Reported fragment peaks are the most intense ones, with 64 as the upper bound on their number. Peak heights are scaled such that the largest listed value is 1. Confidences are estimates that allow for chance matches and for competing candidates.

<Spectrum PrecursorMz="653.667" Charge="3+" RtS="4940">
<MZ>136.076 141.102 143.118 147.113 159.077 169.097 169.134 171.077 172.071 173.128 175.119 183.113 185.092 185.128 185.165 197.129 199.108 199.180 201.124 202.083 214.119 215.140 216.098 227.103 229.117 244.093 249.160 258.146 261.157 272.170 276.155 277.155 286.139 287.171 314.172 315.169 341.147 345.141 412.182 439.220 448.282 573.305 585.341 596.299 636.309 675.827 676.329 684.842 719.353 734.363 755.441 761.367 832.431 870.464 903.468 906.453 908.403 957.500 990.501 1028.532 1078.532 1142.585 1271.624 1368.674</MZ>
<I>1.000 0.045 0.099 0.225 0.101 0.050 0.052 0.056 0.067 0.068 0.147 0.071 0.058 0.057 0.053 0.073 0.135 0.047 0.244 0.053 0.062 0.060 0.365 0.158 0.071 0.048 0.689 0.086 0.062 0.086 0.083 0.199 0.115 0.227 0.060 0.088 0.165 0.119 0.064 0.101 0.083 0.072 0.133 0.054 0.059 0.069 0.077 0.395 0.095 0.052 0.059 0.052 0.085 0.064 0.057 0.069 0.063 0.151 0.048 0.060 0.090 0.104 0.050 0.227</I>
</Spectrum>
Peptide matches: {"YLTGGVPENASDAVHTTVK": "99%"}
Explained intensity: 73% | Backbone bonds with an ion: 12 of 18 | Cleavage: one end was not made by the enzyme
Ions assigned:
imm. Y: 136.076
y1: 147.113
int(TG): 159.077
int(VP-CO): 169.134
int(TV-CO): 173.128
int(TV-H2O): 183.113
int(VP): 197.129
int(PE-CO): 199.108
int(TV): 201.124
int(GGV): 214.119
int(LT): 215.140
int(TGG): 216.098
int(PE): 227.103
int(EN): 244.093
a2: 249.160
b2: 277.155
int(DAV): 286.139
int(TGGV): 315.169
int(PEN): 341.147
int(ASDA): 345.141
int(PENA): 412.182
y4: 448.282
b6-H2O: 573.305
y5: 585.341
y12++: 636.309
y13-H2O++: 675.827
y13-NH3++: 676.329
y13++: 684.842
y14++: 734.363
y7: 755.441
y8: 870.464
y9: 957.500
y10: 1028.532
y11: 1142.585
y12: 1271.624
y13: 1368.674

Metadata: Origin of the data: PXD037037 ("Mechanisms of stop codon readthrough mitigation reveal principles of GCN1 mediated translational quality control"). Species in the dataset: Caenorhabditis elegans and Homo sapiens. Protein cleavage by trypsin. MS instrument: Q Exactive HF | fragmentation: HCD.